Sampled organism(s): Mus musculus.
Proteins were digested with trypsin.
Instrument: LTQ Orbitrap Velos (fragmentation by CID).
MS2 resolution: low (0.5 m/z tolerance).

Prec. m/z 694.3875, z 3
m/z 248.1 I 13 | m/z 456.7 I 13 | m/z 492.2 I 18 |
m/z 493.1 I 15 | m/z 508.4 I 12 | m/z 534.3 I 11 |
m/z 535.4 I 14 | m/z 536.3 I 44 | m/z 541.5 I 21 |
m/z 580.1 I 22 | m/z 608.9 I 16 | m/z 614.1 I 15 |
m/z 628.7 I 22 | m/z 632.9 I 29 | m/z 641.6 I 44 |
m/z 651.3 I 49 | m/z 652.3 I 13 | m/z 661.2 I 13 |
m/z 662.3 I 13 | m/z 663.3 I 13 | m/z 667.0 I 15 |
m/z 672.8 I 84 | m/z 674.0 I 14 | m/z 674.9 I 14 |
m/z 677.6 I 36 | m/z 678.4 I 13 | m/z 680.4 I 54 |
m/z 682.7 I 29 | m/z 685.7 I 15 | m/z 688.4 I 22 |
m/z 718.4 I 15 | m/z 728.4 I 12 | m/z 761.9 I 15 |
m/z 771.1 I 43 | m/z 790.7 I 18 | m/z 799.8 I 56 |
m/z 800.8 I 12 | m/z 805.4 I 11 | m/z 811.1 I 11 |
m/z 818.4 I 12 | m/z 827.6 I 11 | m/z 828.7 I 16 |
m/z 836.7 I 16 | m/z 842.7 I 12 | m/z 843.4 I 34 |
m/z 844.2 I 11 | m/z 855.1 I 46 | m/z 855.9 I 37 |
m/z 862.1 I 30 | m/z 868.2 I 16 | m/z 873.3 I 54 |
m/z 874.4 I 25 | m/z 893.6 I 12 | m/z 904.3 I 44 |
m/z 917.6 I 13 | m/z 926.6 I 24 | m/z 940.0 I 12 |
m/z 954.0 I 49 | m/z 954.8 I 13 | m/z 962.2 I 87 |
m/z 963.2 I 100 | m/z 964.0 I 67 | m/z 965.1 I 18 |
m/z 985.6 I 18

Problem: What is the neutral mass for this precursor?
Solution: 2080.141 Da, which is the difference m/z − 1.00728 multiplied by 3.

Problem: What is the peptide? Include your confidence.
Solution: [+229.1629]-EC[+125.0477]MHGALSK[+229.1629]PAVVR (very high)

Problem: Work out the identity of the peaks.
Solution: 541.5 [y5], 985.6 [y7], 614.1 [y10 2+], 682.7 [y11 2+], 862.1 [y13 2+], 718.4 [b3], 456.7 [b5 2+], 492.2 [b6 2+], 771.1 [b9 2+], 855.1 [b11 2+], 904.3 [b12 2+], 954.0 [b13 2+], 688.4 [precursor-H2O 3+]

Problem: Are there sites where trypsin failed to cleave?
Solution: It has none.

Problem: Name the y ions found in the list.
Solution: y5, y7, y10, y11 and y13.